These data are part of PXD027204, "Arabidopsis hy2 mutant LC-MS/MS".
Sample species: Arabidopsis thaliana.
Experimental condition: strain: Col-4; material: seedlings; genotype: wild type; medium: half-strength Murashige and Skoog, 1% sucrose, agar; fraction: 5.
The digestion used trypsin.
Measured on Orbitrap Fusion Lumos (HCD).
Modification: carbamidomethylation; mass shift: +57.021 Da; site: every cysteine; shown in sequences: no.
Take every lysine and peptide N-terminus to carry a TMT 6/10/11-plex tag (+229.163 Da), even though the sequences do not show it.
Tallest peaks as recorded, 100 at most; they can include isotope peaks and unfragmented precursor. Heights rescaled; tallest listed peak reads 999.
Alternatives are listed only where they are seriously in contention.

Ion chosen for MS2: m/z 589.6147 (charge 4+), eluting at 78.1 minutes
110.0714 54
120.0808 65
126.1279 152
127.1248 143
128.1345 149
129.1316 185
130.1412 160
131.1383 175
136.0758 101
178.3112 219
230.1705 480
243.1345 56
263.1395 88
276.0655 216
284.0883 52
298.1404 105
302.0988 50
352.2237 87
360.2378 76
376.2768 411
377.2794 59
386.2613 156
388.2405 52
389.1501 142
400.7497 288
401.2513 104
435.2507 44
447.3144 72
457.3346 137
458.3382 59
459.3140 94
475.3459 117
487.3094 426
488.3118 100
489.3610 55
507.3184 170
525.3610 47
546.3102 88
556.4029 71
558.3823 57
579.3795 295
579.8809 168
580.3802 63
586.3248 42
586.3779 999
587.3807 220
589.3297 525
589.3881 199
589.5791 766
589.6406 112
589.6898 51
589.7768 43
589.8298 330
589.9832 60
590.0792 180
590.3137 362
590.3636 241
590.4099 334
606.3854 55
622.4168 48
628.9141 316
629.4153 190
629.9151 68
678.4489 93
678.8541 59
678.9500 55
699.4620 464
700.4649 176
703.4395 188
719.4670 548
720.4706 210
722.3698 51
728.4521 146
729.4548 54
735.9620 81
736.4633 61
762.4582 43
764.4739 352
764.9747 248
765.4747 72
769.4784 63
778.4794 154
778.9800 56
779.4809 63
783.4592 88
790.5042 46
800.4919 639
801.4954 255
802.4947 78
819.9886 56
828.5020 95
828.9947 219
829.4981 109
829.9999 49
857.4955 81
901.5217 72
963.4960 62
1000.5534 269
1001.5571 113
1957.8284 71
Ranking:
1. TGVVIEGDVVKPPVMK, probability 99%
Modified residues: only the fixed ones | Molecular formula: C99[13C]12H190N21[15N]3O28S | Intensity explained: 61% | Bond coverage: 14 of 15 | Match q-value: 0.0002 | Precursor neutral mass: 2354.430 Da
Identified fragments:
- 586.3779: b(4)
- 800.4919: y(5)
- 230.1705: intact tag
- 699.4620: b(5)
- 487.3094: b(3)
- 376.2768: y(1)
- 764.4739: y(10)^2
- 628.9141: y(7)^2
- 579.3795: y(6)^2
- 400.7497: y(5)^2
- 1000.5534: b(8)
- 801.4954: y(5) 13C
- 764.9747: y(10)^2 13C
- 587.3807: b(4) 13C
- 828.9947: y(11)^2
- 629.4153: y(7)^2 13C
- 703.4395: y(4)
- 129.1316: reporter
- 700.4649: b(5) 13C
- 131.1383: reporter
- 507.3184: y(2)
- 579.8809: y(6)^2 13C
- 130.1412: reporter
- 778.4794: b(11)^2
- 126.1279: reporter
- 128.1345: reporter
- 127.1248: reporter
- 457.3346: internal VK
- 1001.5571: b(8) 13C
- 829.4981: y(11)^2 13C
- 401.2513: y(5)^2 13C
- 488.3118: b(3) 13C
- 828.5020: b(6)
- 459.3140: a(3)
- 678.4489: y(8)^2
- 783.4592: y(5)-NH3
- 352.2237: y(4)^2
- 735.9620: y(9)^2
- 802.4947: y(5) 13C2
- 765.4747: y(10)^2 13C2
- 556.4029: internal VVK
- 629.9151: y(7)^2 13C2
- 580.3802: y(6)^2 13C2
- 779.4809: b(11)^2 13C2
- 769.4784: b(11)-H2O^2
- 736.4633: y(9)^2 13C
- 458.3382: internal VK 13C
- 377.2794: y(1) 13C
- 558.3823: a(4)
- 778.9800: b(11)^2 13C
- 819.9886: y(11)-H2O^2
- 243.1345: internal IE
- 678.9500: y(8)^2 13C
- 606.3854: y(3)
- 388.2405: b(2)
- 284.0883: internal EGD-H2O
- 302.0988: internal EGD
- 829.9999: y(11)^2 13C2